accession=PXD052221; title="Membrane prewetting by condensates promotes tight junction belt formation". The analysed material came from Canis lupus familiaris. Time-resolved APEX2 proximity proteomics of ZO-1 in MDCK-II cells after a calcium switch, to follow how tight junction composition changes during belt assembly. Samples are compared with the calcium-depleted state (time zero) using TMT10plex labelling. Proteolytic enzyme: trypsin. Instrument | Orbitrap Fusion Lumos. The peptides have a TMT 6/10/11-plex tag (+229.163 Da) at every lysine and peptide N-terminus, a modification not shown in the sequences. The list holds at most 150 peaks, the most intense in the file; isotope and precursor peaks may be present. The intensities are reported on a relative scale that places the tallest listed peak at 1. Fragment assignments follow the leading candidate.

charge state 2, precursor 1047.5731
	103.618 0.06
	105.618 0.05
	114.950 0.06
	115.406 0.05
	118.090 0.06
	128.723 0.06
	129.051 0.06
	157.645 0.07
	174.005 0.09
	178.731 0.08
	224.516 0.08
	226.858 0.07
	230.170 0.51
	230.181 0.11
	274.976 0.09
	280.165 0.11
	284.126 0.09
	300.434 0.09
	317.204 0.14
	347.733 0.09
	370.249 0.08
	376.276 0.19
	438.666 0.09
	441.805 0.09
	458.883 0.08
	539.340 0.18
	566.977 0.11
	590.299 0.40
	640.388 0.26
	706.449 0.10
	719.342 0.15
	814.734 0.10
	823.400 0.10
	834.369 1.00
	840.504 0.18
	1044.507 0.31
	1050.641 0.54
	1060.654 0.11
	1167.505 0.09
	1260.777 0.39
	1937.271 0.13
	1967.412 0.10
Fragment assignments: 376.276 = y1 +K | 539.340 = y2 +Y | 640.388 = y3 +T | 840.504 = y5 +SL | 1050.641 = y7 +PL | 1260.777 = y9 +PL | 317.204 = b1 +S | 590.299 = b4 +TGD | 719.342 = b5 +E | 834.369 = b6 +D | 1044.507 = b8 +PL | 230.170 = cleaved tag
Candidate peptides:
1. STGDEDPLPLSLTYK	99%
Chemical formula: C88[13C]8H154N18[15N]2O31
Theoretical neutral mass: 2093.1298 Da
Intensity explained: 63%
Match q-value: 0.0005
Observed mass: 2093.132 Da
Stretches of unproven order: T2-D4, P7-L8, P9-L10, S11-L12